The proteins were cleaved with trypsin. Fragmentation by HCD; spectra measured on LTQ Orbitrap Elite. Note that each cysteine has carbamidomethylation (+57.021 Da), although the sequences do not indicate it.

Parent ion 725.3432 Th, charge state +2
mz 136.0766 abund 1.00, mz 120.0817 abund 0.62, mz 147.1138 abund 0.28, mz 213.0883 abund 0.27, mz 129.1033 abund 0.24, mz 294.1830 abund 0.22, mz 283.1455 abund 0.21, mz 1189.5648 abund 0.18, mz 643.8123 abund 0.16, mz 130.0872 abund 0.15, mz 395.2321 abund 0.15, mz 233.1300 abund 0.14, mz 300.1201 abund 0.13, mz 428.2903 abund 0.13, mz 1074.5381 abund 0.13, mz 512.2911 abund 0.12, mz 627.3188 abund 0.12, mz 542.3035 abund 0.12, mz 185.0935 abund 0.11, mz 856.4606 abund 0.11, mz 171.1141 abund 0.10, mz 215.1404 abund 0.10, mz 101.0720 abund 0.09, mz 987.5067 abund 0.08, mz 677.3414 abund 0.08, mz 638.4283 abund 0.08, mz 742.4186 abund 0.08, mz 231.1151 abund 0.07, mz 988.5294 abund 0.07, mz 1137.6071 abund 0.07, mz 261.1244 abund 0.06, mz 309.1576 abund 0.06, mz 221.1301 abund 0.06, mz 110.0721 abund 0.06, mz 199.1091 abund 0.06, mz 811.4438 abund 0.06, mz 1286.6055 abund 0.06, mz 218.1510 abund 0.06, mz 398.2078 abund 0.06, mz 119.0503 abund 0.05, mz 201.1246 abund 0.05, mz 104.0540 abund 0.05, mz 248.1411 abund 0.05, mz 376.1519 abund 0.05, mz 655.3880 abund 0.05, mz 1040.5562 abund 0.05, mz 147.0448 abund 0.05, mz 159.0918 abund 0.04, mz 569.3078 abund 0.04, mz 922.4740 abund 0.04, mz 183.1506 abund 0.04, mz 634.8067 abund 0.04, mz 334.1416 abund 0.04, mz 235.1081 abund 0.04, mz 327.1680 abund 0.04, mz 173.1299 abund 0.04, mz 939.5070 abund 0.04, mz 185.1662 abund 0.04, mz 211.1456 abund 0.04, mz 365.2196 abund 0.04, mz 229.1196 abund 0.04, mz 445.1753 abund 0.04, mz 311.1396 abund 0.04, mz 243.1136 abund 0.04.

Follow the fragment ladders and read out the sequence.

Neutral mass 1448.672 Da (precursor m/z 725.3432, 2+).

y ions read from the C-terminal end; the starting point is water plus a proton (19.018):
y1 147.1138: +128.0960 = K
y2 294.1830: +147.0692 = F
y3 395.2321: +101.0491 = T
y4 542.3035: +147.0714 = F
y5 655.3880: +113.0845 = L/I
y6 742.4186: +87.0306 = S
y7 856.4606: +114.0420 = N
y8 987.5067: +131.0461 = M
y9 1074.5381: +87.0314 = S
y10 1189.5648: +115.0267 = D
y11 1286.6055: +97.0407 = P
Step from the final y ion to the whole peptide (MH+): 163.07 = Y

b ions read from the N-terminal end; the starting point is a proton (1.007):
b2 261.1244: +260.1171 = a gap that fits L/I + M(+15.99), or P + Y (order open)
b3 376.1519: +115.0275 = D

Match: YPDSMNSLFTFK, calculated mass 1448.665 Da. The mass differences alone cannot distinguish L from I.

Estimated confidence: confident
Fragment matches: 147.1138 (y1 +K); 294.1830 (y2 +F); 395.2321 (y3 +T); 542.3035 (y4 +F); 655.3880 (y5 +L); 742.4186 (y6 +S); 856.4606 (y7 +N); 987.5067 (y8 +M); 1074.5381 (y9 +S); 1189.5648 (y10 +D); 1286.6055 (y11 +P); 643.8123 (y11^2); 261.1244 (b2 +YP); 376.1519 (b3 +D); 129.1033 (y1-H2O); 130.0872 (y1-NH3); 634.8067 (y11-H2O^2); 243.1136 (b2-H2O); 445.1753 (b4-H2O); 233.1300 (a2); 173.1299 (internal-SL-CO); 185.0935 (internal-PD-CO); 201.1246 (internal-SL); 213.0883 (internal-PD); 300.1201 (internal-PDS); 104.0540 (imm(M)); 120.0817 (imm(F)); 136.0766 (imm(Y))